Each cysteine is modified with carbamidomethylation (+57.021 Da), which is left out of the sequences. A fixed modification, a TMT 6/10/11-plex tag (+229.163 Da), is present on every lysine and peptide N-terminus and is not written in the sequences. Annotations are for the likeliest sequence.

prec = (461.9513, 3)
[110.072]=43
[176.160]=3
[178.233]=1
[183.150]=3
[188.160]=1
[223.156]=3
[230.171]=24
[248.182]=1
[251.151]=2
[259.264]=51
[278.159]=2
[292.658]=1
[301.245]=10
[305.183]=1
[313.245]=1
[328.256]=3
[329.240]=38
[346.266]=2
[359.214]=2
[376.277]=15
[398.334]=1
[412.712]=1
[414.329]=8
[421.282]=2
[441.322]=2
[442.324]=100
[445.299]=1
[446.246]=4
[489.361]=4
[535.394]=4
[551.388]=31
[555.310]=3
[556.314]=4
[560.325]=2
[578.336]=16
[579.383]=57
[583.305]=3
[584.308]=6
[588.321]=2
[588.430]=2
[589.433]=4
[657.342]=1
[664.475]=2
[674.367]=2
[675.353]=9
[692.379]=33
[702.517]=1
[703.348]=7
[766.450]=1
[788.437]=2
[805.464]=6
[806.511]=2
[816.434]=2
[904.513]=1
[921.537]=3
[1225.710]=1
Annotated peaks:
y1 +K: 376.277
y3 +DS: 578.336
y4 +N: 692.379
y5 +I: 805.464
b1 +V: 329.240
b2 +L: 442.324
b3 +H: 579.383
b5 +IN: 806.511
b6 +D: 921.537
y2-H2O: 445.299
y2-H2O^2: 223.156
y3-H2O: 560.325
y4-H2O: 674.367
y4-NH3: 675.353
y5-NH3: 788.437
b6-NH3: 904.513
a1: 301.245
a2: 414.329
a3: 551.388
int. LH: 251.151
Imm-H: 110.072
intact tag: 230.171
Likeliest peptide: VLHINDSK
P(correct): 0.99
Also possible: none
PTMs: only the fixed ones | Formula: C56[13C]8H108N14[15N]2O17 | Monoisotopic mass: 1382.8287 Da | Precursor error: +2.4 ppm | Cleavages seen: 7 of 7 | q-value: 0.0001 | Protein: Probable endonuclease 4 (nfo, P54476) | Residues: 212-219

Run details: Organism of origin: Bacillus subtilis PY79. Sample details: strain: PY79; material: mature spores; extract: high pH reversed-phase peptide fraction; fraction: 5. Proteins were subjected to digestion with trypsin. Spectrometer: Orbitrap Fusion.